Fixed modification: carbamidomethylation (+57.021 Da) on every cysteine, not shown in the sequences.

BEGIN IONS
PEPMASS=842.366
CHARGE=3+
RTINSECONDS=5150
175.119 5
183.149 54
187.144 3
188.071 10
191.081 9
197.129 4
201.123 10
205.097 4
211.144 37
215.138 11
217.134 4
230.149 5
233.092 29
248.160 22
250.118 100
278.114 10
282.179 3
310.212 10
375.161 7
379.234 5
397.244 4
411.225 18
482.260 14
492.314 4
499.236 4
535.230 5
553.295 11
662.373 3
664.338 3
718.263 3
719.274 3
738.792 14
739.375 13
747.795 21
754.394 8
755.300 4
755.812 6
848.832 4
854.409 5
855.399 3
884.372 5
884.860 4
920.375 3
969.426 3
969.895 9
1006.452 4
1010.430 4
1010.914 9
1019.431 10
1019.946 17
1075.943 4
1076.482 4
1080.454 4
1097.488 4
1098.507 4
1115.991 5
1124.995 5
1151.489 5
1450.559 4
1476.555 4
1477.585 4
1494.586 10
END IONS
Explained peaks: {"248.160": "y2+", "411.225": "y3+", "482.260": "y4+", "553.295": "y5+", "739.375": "y6+", "854.409": "y7+", "969.426": "y8+", "1097.488": "y9+", "1494.586": "y12+", "747.795": "y12++", "969.895": "y16++", "1019.431": "y17++", "278.114": "b2+", "375.161": "b3+", "230.149": "y2-H2O+", "1080.454": "y9-NH3+", "1476.555": "y12-H2O+", "1477.585": "y12-NH3+", "738.792": "y12-H2O++", "1010.430": "y17-H2O++", "1010.914": "y17-NH3++", "1115.991": "y19-NH3++", "250.118": "a2+", "183.149": "internal-PI-CO", "201.123": "internal-SI", "211.144": "internal-PI", "310.212": "internal-PIV", "397.244": "internal-PIVS"}
Best hit: NYPIVSIEDPFDQDDWAAYTK with a calcium ion in place of two protons (+37.947 Da) (unlocalised)
ID confidence: probable, 90%
From protein: Enolase (DPMN_159151, A0A9D4IQG2)
Observed mass: 2524.076 Da

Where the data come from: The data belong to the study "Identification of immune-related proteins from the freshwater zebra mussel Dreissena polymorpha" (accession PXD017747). This one is from Dreissena polymorpha. Digested with trypsin. The experiment used Q Exactive HF as its mass spectrometer.